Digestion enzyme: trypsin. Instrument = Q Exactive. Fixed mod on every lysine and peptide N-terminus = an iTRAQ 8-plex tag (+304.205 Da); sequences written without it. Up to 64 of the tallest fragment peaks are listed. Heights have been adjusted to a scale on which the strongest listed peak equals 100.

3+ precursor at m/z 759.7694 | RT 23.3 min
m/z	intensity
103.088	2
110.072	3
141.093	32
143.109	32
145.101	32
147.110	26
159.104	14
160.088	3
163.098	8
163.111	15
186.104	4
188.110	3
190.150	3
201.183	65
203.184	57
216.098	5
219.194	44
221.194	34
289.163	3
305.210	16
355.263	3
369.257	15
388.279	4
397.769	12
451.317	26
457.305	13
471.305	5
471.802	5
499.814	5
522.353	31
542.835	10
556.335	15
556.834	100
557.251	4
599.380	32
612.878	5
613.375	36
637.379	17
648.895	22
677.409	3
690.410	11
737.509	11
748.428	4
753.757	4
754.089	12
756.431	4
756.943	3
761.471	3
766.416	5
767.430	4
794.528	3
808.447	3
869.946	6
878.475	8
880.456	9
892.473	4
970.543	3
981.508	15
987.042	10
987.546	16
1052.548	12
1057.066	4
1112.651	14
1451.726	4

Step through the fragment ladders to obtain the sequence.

From precursor m/z 759.7694 and charge 3+, the neutral mass comes to 2276.286 Da.

y ions, from the C-terminus, starting at water plus a proton (19.018):
y1 451.317: +432.299 = K(+304.21)
y2 522.353: +71.036 = A
y3 637.379: +115.026 = D
y4 766.416: +129.037 = E
y5 880.456: +114.040 = N
y6 981.508: +101.052 = T
y7 1052.548: +71.040 = A
Gap between the last y ion and the whole peptide (MH+): 1224.75 = unidentified residues

b series from the N-terminal end, starting value H+ (1.007):
b1 737.509: +736.502 = K(+304.21) with the terminal +304.21
b2 794.528: +57.019 = G
b(n) 1112.651: +318.123 = unidentified residues

From b 1112.651, y 1052.548 and the neutral mass: 113.10 = L/I

Combined: KG(318.123 Da)LATNEDAK. These steps give only the mass of each gap. L = Leu or Ile.

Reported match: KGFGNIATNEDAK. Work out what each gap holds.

FGN accounts for the 318.123 gap (calc. 318.133).
The whole peptide comes to 2276.289 Da, against 2276.286 measured.

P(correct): 99%
Labelled peaks:
216.098 int. TN
305.210 cleaved tag
369.257 b1++
397.769 b2++
451.317 y1+
471.305 b3++
471.802 b3++ iso1
499.814 b4++
522.353 y2+
556.834 b5++
613.375 b6++
637.379 y3+
648.895 b7++
690.410 b8-H2O++
737.509 b1+
753.757 p-H2O+++
754.089 p-NH3+++
756.431 b9++
766.416 y4+
794.528 b2+
878.475 b11++
880.456 y5+
981.508 y6+
1052.548 y7+
1112.651 b5+